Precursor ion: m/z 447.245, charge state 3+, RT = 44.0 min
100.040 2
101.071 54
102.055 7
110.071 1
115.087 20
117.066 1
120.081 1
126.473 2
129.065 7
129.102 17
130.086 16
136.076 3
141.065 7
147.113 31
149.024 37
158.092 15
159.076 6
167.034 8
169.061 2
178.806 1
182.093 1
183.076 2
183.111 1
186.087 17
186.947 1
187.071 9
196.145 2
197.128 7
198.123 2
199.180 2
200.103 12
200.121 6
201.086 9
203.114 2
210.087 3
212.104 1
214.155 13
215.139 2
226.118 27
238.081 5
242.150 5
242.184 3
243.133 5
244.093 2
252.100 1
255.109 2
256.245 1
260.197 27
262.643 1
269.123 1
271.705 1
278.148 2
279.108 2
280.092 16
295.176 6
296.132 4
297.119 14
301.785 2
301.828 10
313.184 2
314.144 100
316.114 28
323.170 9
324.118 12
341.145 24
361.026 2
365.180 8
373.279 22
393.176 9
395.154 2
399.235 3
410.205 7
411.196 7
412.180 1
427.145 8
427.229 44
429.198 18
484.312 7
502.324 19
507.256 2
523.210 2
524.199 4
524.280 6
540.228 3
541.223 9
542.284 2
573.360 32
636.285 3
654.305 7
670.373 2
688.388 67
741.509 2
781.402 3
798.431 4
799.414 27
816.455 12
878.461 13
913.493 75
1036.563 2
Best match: NAQIPQDAELLK, 99%
Mods: none
Calculated mass: 1338.7143 Da
Explained intensity: 75%
Protein: PCI domain-containing protein (SMACR_04308, A0A8S9A2G9)
Observed mass: 1338.713 Da
Residues whose order the peaks leave open: N1-A2
Interpreted peaks: 147.113 is y1, 260.197 is y2, 373.279 is y3, 502.324 is y4, 573.360 is y5, 688.388 is y6, 913.493 is y8, 186.087 is b2, 314.144 is b3, 427.229 is b4, 524.280 is b5, 129.102 is y1-H2O, 130.086 is y1-NH3, 242.184 is y2-H2O, 484.312 is y4-H2O, 670.373 is y6-H2O, 798.431 is y7-H2O, 799.414 is y7-NH3, 169.061 is b2-NH3, 296.132 is b3-H2O, 297.119 is b3-NH3, 410.205 is b4-NH3, 507.256 is b5-NH3, 158.092 is a2, 399.235 is a4, 159.076 is int. DA-CO, 183.076 is int. AE-H2O, 187.071 is int. DA, 198.123 is int. PQ-CO, 200.103 is int. AQ, 201.086 is int. AE, 214.155 is int. QI-CO, 215.139 is int. EL-CO, 226.118 is int. PQ, 242.150 is int. QI, 243.133 is int. EL, 244.093 is int. QD, 313.184 is int. AQI, 316.114 is int. DAE, 341.145 is int. PQD, 412.180 is int. PQDA, 429.198 is int. DAEL, 541.223 is int. PQDAE, 654.305 is int. PQDAEL, 101.071 is Imm-Q, 102.055 is Imm-E

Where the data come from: The origin of the sample is Sordaria macrospora. The sample: strain: R19027 (wild type); genotype: wild type; genome: PRJNA391581; material: mycelium; time: 7 days; medium: BMM liquid medium; method: trypsin digestion, pH 8. Cleaved with trypsin.